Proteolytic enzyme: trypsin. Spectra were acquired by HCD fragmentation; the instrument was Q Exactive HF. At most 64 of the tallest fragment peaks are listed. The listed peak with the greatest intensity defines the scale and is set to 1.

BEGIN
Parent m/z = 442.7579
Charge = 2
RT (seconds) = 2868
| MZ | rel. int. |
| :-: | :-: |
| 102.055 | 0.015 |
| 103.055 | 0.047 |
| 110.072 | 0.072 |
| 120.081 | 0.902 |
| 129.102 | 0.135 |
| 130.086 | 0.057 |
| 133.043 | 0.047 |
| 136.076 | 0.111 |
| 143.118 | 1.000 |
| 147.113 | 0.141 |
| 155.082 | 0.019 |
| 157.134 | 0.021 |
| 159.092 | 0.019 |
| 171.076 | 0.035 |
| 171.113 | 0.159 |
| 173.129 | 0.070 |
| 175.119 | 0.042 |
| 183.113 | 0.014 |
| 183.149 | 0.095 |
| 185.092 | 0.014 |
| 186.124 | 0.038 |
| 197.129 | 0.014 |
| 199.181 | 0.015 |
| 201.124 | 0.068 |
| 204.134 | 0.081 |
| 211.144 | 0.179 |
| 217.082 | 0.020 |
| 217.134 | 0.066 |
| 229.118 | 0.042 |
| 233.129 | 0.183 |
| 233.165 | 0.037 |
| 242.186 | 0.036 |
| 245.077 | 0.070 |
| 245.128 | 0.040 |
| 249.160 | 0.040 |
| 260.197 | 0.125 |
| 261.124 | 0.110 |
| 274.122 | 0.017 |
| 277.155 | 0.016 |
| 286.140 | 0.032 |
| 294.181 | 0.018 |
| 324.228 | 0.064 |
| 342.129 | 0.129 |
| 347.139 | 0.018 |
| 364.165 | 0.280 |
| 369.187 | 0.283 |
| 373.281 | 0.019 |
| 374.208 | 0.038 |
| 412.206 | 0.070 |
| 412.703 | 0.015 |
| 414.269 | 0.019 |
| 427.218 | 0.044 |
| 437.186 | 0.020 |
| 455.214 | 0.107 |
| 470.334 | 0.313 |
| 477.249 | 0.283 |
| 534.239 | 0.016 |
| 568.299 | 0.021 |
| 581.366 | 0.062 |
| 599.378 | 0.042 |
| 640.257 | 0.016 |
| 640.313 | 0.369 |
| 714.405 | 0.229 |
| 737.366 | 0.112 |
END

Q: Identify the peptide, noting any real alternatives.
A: {"GLDEPLLK": 0.99}

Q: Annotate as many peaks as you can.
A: Imm-E (102.06), y1-H2O (129.10), y1-NH3 (130.09), a2 (143.12), y1 (147.11), b2 (171.11), y2-H2O (242.19), y2 (260.20), b3 (286.14), PLL internal (324.23), DEP internal (342.13), y3 (373.28), LDEP internal (455.21), y4 (470.33), y5-H2O (581.37), y5 (599.38), y6 (714.41)